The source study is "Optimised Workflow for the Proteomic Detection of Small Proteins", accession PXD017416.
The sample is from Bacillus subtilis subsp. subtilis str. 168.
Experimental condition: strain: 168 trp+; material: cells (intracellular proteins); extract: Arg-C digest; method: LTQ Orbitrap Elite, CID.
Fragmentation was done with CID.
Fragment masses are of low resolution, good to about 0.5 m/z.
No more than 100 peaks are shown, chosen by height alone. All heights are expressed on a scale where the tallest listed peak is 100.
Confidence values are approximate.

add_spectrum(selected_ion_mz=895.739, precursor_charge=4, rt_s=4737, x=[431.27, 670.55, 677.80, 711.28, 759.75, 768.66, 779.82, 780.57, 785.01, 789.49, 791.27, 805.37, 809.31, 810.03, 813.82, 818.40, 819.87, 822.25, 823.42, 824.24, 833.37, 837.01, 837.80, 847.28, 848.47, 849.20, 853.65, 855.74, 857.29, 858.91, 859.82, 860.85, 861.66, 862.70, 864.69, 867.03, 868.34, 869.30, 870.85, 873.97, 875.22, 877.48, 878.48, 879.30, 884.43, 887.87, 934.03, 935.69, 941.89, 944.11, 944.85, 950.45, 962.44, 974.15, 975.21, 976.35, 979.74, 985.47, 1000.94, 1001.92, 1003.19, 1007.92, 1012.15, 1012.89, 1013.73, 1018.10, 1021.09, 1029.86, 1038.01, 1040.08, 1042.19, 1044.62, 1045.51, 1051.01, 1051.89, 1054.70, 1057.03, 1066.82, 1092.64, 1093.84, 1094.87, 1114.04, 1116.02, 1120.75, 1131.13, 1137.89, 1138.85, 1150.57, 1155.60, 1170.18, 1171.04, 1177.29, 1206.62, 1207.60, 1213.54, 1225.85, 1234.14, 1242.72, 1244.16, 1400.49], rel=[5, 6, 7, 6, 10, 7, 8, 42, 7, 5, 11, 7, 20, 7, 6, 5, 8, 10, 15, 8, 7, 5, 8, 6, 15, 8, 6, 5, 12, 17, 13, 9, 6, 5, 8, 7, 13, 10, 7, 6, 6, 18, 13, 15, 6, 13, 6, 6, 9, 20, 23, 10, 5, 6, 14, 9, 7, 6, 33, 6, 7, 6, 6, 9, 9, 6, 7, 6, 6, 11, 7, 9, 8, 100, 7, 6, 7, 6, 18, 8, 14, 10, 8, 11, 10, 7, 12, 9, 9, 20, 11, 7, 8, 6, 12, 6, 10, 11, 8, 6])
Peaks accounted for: 759.75 y14 2+ | 887.87 y17 2+ | 944.11 y18 2+ | 1000.94 y19 2+ | 780.57 y22 3+ | 1213.54 y23 2+ | 809.31 y23 3+ | 1051.01 y30 3+ | 857.29 b8 | 1155.60 b11 | 1242.72 b12 | 1234.14 b23 2+ | 941.89 y27 3+ or y9 | 1170.18 b22 2+ or y22 2+
ID: GNQMPDDVNALSPQIIIGAQYIQTAGVALGLKKR
Confidence: toss-up
Alternative assignments: GNQMPDDVNALSPQIIIGAQYIQTAGVALGIKKR [toss-up]
Neutral mass: 3578.927 Da